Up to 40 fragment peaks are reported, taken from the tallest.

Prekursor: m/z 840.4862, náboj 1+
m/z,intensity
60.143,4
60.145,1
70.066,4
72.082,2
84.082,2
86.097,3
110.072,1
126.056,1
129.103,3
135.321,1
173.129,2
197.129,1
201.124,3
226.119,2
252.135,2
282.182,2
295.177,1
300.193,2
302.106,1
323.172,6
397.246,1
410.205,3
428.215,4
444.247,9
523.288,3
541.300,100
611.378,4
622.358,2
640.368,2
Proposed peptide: SLVPPGASL
Confidence: 98%
Modifications: none | Elemental formula: C38H65N9O12 | Calculated mass: 839.4753 Da | Precursor error: +4.3 ppm | Backbone bonds with an ion: 4 of 8 | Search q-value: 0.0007 | Organism: Homo sapiens | Stretches of unproven order: S1-L2, P5-A7, S8-L9
Peak identities:
imm(P) 70.07
imm(V) 72.08
imm(L/I) 86.10
a2 173.13
int(VP) 197.13
b2 201.12
int(PGA) 226.12
int(PPG) 252.14
b3 300.19
int(PPGA) 323.17
b4 397.25
int(PPGAS) 410.21
y5 444.25
y6-H2O 523.29
y6 541.30
b7 622.36
y7 640.37

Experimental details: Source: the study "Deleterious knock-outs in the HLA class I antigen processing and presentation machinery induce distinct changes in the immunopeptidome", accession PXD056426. This one is from Homo sapiens. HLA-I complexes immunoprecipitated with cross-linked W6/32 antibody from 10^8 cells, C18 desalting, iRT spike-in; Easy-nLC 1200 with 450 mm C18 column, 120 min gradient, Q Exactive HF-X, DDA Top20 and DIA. The sample: strain: HAP1; material: cultured cells; extract: HLA class I immunopeptides (W6/32 immunoprecipitation). Data were acquired on peptides that had not been treated with a protease. The fragmentation method was HCD.